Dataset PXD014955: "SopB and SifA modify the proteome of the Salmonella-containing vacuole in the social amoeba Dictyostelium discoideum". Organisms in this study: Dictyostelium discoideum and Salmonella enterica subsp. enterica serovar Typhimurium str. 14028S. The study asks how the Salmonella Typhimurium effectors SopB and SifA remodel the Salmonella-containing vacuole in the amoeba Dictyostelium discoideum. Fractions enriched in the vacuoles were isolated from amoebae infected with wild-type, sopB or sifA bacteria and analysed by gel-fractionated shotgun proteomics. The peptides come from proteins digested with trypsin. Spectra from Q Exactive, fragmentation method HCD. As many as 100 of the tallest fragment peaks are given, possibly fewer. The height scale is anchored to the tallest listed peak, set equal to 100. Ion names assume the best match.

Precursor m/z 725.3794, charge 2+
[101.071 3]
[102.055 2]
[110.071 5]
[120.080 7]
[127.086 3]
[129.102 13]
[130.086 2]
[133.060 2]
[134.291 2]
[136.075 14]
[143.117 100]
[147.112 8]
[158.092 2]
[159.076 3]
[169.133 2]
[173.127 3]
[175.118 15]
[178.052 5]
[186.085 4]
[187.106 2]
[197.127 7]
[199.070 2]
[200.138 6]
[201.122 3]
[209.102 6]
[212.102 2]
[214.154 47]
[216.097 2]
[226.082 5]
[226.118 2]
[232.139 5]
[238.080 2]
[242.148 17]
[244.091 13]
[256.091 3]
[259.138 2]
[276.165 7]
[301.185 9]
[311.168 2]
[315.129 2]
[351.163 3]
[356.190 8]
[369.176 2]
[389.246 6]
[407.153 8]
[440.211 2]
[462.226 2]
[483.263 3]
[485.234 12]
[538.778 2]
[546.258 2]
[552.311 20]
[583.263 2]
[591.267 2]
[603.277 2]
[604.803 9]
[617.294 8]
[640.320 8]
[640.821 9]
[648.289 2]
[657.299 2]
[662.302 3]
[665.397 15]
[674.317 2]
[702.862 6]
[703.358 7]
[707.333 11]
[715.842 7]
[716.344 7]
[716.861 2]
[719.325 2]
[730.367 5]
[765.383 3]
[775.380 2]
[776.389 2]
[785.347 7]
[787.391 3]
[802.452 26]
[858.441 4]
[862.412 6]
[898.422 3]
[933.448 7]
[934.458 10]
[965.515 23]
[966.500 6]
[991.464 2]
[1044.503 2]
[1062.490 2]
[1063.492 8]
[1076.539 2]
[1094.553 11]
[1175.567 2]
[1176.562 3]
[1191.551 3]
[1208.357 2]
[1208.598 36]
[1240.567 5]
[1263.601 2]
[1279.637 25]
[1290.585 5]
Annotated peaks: 175.118 is y1+, 276.165 is y2+, 389.246 is y3+, 552.311 is y4+, 665.397 is y5+, 802.452 is y6+, 965.515 is y7+, 483.263 is y7++, 1094.553 is y8+, 1208.598 is y9+, 604.803 is y9++, 1279.637 is y10+, 640.320 is y10++, 242.148 is b2+, 356.190 is b3+, 485.234 is b4+, 648.289 is b5+, 785.347 is b6+, 158.092 is y1-NH3+, 259.138 is y2-NH3+, 1076.539 is y8-H2O+, 538.778 is y8-H2O++, 143.117 is a1+, 214.154 is a2+, 716.861 is parent-NH3++, 186.085 is int. AN, 216.097 is int. NE-CO, 226.082 is int. NE-H2O, 244.091 is int. NE, 315.129 is int. ANE, 407.153 is int. NEY, 102.055 is E immonium, 110.071 is H immonium, 136.075 is Y immonium, 640.821 is y10++ isotope
Suggested sequence: [Carbamidomethyl]-LANEYHIYLTR [85%] or something else [15%]
Modifications: carbamidomethylation on the N-terminus
Elemental formula: C66H100N18O19
Monoisotopic mass: 1448.7412 Da
Precursor mass error: +2.1 ppm
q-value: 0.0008
Organism: Dictyostelium discoideum
Precursor neutral mass: 1448.744 Da
Order not shown by the fragments: none